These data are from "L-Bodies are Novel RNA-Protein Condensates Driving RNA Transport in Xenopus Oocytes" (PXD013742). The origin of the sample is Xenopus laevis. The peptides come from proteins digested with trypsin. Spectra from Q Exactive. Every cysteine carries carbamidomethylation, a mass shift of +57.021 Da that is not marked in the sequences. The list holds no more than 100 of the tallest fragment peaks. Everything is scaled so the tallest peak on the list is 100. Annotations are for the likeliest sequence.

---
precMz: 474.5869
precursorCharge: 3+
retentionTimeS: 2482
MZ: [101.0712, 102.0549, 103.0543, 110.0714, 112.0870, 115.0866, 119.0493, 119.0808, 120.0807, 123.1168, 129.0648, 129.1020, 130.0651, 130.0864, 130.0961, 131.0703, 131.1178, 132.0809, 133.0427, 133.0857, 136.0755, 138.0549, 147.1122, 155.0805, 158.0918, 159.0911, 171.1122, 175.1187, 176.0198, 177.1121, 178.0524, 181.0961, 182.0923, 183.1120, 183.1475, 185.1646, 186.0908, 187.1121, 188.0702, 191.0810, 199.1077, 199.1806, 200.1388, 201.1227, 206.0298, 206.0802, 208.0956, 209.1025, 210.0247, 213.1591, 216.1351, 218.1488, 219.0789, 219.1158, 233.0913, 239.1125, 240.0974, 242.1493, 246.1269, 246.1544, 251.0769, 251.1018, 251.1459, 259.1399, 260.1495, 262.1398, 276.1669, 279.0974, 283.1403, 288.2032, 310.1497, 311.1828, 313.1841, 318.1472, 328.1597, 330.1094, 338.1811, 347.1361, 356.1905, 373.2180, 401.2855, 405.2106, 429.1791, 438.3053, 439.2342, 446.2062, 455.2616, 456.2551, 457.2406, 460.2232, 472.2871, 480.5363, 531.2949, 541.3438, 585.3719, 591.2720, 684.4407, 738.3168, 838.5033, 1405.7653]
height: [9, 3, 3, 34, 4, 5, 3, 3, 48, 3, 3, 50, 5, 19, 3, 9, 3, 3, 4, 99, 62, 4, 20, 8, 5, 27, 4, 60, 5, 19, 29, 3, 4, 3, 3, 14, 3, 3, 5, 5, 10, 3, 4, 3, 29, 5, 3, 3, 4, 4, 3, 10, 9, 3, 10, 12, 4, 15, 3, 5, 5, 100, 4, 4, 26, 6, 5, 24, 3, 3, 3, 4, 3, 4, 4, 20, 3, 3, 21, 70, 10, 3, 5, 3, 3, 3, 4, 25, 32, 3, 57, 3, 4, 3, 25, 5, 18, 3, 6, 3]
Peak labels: 101.0712: immonium Q, 112.0870: immonium R-NH3, 136.0755: immonium Y, 158.0918: y1-NH3, 175.1187: y1, 187.1121: y3++, 251.1018: a2, 259.1399: y2-NH3, 276.1669: y2, 279.0974: b2, 313.1841: int IQA, 318.1472: int AM(ox)V, 347.1361: int QAM(ox), 356.1905: y3-NH3, 373.2180: y3, 405.2106: int YIQ, 446.2062: int QAM(ox)V, 455.2616: y4-NH3, 460.2232: int IQAM(ox), 472.2871: y4, 585.3719: y5, 591.2720: b5, 684.4407: y6, 738.3168: b6
Sequences that fit:
- DYIQAM(ox)VIVPTR	99%
Modifications: oxidation on M6 | Error: +0.3 ppm | Bond coverage: 8 of 11 | Protein: RNA helicase (ddx6.S, A0A310UBP8) | Taxon: Xenopus laevis | Measured neutral mass: 1420.739 Da | Residues the ladder does not order: D1-Y2, I3-A5